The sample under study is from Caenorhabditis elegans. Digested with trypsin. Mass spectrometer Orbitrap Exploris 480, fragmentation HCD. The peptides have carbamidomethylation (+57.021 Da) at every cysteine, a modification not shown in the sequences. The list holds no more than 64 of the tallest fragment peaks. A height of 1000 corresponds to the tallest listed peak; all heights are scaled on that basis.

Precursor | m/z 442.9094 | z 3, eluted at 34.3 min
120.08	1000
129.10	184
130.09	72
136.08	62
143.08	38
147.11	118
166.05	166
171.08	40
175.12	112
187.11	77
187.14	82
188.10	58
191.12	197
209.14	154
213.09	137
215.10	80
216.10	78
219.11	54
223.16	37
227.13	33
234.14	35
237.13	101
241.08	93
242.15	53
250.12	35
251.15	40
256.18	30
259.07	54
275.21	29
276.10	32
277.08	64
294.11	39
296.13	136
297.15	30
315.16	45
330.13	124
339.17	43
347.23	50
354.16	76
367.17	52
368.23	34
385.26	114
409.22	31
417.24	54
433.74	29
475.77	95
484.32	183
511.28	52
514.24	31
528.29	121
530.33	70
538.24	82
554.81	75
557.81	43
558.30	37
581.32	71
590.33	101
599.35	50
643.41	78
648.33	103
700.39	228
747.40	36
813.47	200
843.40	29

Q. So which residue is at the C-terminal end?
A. That is arginine (R).

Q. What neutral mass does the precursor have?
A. 1325.706 Da; that is (m/z − 1.00728) times 3.

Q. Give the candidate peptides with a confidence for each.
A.
- FASAHLTDVPLR (secure)

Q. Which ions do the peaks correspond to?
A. y1 (175.12); y3 (385.26); y4 (484.32); y5 (599.35); y6 (700.39); y7 (813.47); y8++ (475.77); y9++ (511.28); y10++ (554.81); y11++ (590.33); b2 (219.11); b5 (514.24); b8 (843.40); y3-NH3 (368.23); y11-H2O++ (581.32); a2 (191.12); internal DV-CO (187.11); internal DV (215.10); internal HL-CO (223.16); internal HL (251.15); internal SAH (296.13); internal ASAH (367.17); internal SAHL (409.22); F immonium (120.08)

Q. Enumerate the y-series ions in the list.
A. y1, y3, y4, y5, y6, y7, y8, y9, y10 and y11.

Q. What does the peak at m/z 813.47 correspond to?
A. The annotation at m/z 813.47 is y7, which stands for the last 7 residues (LTDVPLR), charge 1+.

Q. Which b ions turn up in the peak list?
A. b2, b5 and b8.